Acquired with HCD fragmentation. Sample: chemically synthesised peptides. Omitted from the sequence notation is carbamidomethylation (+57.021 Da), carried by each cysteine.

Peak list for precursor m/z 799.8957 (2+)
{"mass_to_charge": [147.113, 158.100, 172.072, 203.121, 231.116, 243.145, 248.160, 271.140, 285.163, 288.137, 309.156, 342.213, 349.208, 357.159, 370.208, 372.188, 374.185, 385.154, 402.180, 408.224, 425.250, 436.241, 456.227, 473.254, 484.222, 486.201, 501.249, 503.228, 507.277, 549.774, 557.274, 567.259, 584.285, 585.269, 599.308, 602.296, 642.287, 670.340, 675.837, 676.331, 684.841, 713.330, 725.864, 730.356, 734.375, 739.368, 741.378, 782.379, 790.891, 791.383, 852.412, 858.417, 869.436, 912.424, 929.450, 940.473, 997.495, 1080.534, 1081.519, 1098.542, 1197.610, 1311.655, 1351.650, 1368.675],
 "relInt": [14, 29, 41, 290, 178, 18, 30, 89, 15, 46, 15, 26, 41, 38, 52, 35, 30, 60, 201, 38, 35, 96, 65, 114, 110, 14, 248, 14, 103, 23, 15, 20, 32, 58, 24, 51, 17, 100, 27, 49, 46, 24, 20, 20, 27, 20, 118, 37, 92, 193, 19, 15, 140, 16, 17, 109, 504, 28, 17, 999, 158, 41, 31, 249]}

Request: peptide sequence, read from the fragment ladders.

From precursor m/z 799.8957 and charge 2+, the neutral mass comes to 1597.777 Da.

Series: y; read from: C-terminus; start: water plus a proton (19.018):
y1 147.113: +128.095 = K
y2 248.160: +101.047 = T
y3 349.208: +101.048 = T
y4 436.241: +87.033 = S
y5 507.277: +71.036 = A
y6 670.340: +163.063 = Y
y7 741.378: +71.038 = A
y8 869.436: +128.058 = Q
y9 940.473: +71.037 = A
y10 997.495: +57.022 = G
y11 1098.542: +101.047 = T
y12 1197.610: +99.068 = V
y13 1311.655: +114.045 = N
y14 1368.675: +57.020 = G
End of the y ladder to MH+: 230.11 = possibly E + T, or M + V (order not shown)

b ions in order from the N-terminus, measured from a proton (1.007):
b2 231.116: +230.109 = possibly E + T, or M + V (order not shown)
b3 288.137: +57.021 = G
b4 402.180: +114.043 = N
b5 501.249: +99.069 = V
b6 602.296: +101.047 = T
b 730.356: +128.060 = possibly Q, or A + G (order not shown)
b 858.417: +128.061 = Q
b 929.450: +71.033 = A

Putting the steps together: [230.109 Da]GNVTGAQAYASTTK. This is not a full sequence.

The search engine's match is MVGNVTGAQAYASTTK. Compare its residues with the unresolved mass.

Gap 230.109 -> MV (230.109)
Total: 1597.777 Da calculated, 1597.777 Da from the precursor.

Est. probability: 99%
Fragment annotation:
y1 147.113
y2 248.160
y3 349.208
y4 436.241
y5 507.277
y6 670.340
y7 741.378
y8 869.436
y9 940.473
y10 997.495
y11 1098.542
y11(2+) 549.774
y12 1197.610
y12(2+) 599.308
y13 1311.655
y14 1368.675
y14(2+) 684.841
y15(2+) 734.375
b2 231.116
b3 288.137
b4 402.180
b5 501.249
b6 602.296
b8 730.356
b9 858.417
b10 929.450
y8-NH3 852.412
y11-H2O 1080.534
y11-NH3 1081.519
y14-H2O(2+) 675.837
y14-NH3(2+) 676.331
y15-NH3(2+) 725.864
b4-NH3 385.154
b5-NH3 484.222
b6-H2O 584.285
b6-NH3 585.269
b7-NH3 642.287
b8-NH3 713.330
b10-NH3 912.424
a2 203.121
a4 374.185
a5 473.254
precursor-H2O(2+) 790.891
precursor-NH3(2+) 791.383
internal GN 172.072
internal VGN 271.140
internal VGNV 370.208
internal GNVT 372.188